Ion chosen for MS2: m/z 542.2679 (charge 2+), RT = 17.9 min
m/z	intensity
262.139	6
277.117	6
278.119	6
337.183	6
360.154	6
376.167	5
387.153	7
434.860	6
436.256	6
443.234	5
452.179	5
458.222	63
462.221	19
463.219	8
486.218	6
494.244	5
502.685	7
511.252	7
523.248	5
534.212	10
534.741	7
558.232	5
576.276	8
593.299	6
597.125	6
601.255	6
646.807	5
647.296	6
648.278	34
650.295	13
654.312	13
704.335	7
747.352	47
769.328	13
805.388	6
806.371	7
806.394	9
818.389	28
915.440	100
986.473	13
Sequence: PAPAVGEAEDK (near certain)
Molecular formula: C46H74N12O18; Theoretical neutral mass: 1082.5244 Da; Precursor error: -2.9 ppm; Cleavages seen: 7 of 10; Protein: Y-box-binding protein 3 (YBX3, P16989); Location: 301-311; Precursor neutral mass: 1082.521 Da; Order taken from the database: G6-E7, A8-E9, D10-K11
Peak annotations:
262.14	y2
337.18	b4
436.26	b5
458.22	y9^2+
462.22	y4
648.28	y6
747.35	y7
818.39	y8
915.44	y9
986.47	y10

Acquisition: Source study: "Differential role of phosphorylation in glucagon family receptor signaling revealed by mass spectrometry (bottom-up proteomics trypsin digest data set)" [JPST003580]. The sample comes from Homo sapiens. The study asks which C-terminal tail residues of glucagon-family class B1 GPCRs (GCGR, GIPR, GLP-1R) become phosphorylated after agonist stimulation. In this bottom-up dataset, HEK293-derived cells transiently expressing FLAG-tagged GCGR or GIPR were stimulated for 10 min with 1 µM native peptide agonist or DMSO vehicle. In a further GCGR experiment, cells were treated with a biotinylated agonist or antagonist and the receptor was enriched on streptavidin. Receptors were immunoprecipitated or enriched and digested with trypsin for phosphopeptide quantification. The sample: strain: FreeStyle 293-F; material: cells; treatment: glucagon (1-29); dose: 1 µM; time: 10 min. Enzyme used for proteolysis: trypsin.